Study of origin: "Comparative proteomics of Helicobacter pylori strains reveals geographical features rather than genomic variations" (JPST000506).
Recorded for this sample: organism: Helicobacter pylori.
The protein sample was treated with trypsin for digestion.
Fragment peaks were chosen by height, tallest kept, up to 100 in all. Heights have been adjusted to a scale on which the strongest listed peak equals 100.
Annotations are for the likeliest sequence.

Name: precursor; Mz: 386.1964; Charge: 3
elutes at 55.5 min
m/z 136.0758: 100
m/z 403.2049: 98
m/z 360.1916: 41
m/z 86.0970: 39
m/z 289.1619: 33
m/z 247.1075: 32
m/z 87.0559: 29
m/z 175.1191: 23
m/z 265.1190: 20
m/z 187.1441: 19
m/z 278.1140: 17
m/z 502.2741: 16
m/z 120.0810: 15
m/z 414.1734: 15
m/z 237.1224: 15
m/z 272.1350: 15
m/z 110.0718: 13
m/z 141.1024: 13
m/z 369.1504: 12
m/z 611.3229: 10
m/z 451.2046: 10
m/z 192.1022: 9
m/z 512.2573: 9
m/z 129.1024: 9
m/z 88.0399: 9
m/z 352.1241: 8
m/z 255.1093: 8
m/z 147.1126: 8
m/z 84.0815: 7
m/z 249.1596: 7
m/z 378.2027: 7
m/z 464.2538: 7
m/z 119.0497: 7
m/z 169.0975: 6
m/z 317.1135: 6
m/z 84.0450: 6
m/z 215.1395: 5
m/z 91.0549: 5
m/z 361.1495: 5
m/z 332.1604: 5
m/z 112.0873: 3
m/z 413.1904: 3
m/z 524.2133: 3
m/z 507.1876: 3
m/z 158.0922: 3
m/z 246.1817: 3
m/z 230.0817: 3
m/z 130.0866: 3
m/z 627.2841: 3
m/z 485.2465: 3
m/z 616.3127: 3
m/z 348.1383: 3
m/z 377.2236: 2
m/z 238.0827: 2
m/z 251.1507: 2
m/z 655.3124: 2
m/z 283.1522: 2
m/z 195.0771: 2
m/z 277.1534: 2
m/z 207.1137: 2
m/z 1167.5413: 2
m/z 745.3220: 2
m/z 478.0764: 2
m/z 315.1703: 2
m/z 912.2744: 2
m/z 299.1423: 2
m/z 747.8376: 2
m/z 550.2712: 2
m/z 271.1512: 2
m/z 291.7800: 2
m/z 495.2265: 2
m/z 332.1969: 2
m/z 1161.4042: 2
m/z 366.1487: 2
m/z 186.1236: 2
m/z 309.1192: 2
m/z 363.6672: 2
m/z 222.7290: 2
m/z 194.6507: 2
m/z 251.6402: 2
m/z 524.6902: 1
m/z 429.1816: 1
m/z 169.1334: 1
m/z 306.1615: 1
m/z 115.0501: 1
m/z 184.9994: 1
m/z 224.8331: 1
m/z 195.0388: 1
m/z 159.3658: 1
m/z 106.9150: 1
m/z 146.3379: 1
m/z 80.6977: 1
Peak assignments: {"175.1191": "y1 +R", "289.1619": "y2 +N", "403.2049": "y3 +N", "502.2741": "y4 +V", "251.6402": "y4²⁺", "616.3127": "y5 +N", "265.1190": "b2 +YT", "378.2027": "b3 +I", "655.3124": "b5 +YN", "158.0922": "y1-NH3", "271.1512": "y2-H2O", "272.1350": "y2-NH3", "485.2465": "y4-NH3", "247.1075": "b2-H2O", "360.1916": "b3-H2O", "237.1224": "a2", "187.1441": "int TI-CO", "215.1395": "int TI", "249.1596": "int IY-CO", "277.1534": "int IY", "278.1140": "int YN", "86.0970": "immonium L/I", "87.0559": "immonium N", "112.0873": "immonium R-NH3", "136.0758": "immonium Y"}
Best match: YTIYNVNNR
Certainty: almost certain
Modified residues: none
Molecular formula: C51H77N15O16
Explained intensity: 65%
Cleavages seen: 7 of 8
Observed mass: 1155.567 Da